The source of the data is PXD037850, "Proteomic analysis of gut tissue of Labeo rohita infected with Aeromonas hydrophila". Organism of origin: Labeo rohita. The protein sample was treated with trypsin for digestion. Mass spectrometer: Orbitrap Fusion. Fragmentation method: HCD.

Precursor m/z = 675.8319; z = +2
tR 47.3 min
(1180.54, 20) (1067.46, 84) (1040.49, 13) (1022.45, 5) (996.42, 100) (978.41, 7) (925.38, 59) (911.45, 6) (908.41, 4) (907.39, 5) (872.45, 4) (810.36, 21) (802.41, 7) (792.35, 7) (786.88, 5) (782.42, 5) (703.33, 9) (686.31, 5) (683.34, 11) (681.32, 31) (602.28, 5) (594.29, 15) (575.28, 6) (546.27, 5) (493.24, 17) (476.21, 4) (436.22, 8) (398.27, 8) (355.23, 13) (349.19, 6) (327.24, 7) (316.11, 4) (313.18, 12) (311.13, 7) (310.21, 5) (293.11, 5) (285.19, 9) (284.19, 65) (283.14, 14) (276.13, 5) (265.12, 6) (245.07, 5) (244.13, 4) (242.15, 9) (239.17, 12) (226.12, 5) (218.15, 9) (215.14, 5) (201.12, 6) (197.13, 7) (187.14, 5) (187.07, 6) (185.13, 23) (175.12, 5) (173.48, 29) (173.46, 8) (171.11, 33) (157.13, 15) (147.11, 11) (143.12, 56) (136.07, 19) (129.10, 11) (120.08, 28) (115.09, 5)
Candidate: GILAADESTGSMAK (high, 99%)
PTMs: none
Mass error: -0.3 ppm
Bond coverage: 12 of 13
Stretches of unproven order: G1-I2
Peak labels: 996.42 y10 | 1067.46 y11 | 284.19 b3 | 925.38 y9 | 143.12 a2 | 171.11 b2 | 681.32 y7 | 185.13 LA internal | 810.36 y8 | 1180.54 y12 | 493.24 y5 | 157.13 LA-CO internal | 594.29 y6 | 355.23 b4 | 129.10 y1-H2O | 147.11 y1 | 218.15 y2 | 436.22 y4 | 792.35 y8-H2O | 978.41 y10-H2O | 327.24 a4 | 187.07 AD internal | 349.19 y3 | 201.12 y2-NH3 | 245.07 DE internal | 316.11 ADE internal | 476.21 y5-NH3